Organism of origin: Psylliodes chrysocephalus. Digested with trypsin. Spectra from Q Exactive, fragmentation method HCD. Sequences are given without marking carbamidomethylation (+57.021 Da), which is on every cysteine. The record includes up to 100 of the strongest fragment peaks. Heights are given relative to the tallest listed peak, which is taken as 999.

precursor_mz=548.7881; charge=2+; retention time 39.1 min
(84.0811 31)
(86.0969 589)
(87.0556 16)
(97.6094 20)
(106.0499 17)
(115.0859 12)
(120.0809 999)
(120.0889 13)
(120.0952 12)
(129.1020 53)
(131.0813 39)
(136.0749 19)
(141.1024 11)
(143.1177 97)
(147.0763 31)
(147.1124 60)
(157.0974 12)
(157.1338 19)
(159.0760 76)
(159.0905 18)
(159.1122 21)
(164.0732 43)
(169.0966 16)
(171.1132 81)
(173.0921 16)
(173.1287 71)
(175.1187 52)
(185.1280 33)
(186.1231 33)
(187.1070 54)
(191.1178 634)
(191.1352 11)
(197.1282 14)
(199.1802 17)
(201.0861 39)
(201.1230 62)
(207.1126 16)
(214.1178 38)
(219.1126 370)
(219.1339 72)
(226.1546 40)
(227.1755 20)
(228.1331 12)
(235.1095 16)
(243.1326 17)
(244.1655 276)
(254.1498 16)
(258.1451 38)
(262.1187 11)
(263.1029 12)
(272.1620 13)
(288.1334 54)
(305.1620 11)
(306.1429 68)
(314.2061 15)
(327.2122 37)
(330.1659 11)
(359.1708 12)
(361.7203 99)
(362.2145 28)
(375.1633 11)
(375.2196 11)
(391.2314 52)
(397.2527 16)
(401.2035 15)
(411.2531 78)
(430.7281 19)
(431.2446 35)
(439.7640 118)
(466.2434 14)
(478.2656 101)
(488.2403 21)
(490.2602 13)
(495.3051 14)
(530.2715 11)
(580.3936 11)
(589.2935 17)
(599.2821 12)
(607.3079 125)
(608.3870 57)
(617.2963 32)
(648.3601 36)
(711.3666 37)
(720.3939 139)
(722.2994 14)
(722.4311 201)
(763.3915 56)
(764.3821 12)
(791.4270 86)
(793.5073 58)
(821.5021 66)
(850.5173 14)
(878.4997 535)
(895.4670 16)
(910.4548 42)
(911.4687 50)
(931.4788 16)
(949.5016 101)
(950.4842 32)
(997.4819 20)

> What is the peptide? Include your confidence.
FASALESFPK
How sure: 99%

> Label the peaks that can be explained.
* 147.11 = y1
* 244.17 = y2
* 391.23 = y3
* 478.27 = y4
* 607.31 = y5
* 720.39 = y6
* 791.43 = y7
* 949.50 = y9
* 219.11 = b2
* 306.14 = b3
* 490.26 = b5
* 129.10 = y1-H2O
* 226.15 = y2-H2O
* 589.29 = y5-H2O
* 430.73 = y8-H2O 2+
* 931.48 = y9-H2O
* 466.24 = y9-H2O 2+
* 288.13 = b3-H2O
* 359.17 = b4-H2O
* 191.12 = a2
* 131.08 = internal-AS-CO
* 157.13 = internal-AL-CO
* 159.08 = internal-AS
* 185.13 = internal-AL
* 207.11 = internal-SF-CO
* 235.11 = internal-SF
* 243.13 = internal-LE
* 254.15 = internal-SAL-H2O
* 272.16 = internal-SAL
* 330.17 = internal-LES
* 401.20 = internal-SALE
* 84.08 = Imm-K-NH3
* 86.10 = Imm-L/I
* 120.08 = Imm-F

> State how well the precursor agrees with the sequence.
The mass error is +1.4 ppm, as the calculated m/z is 548.7873.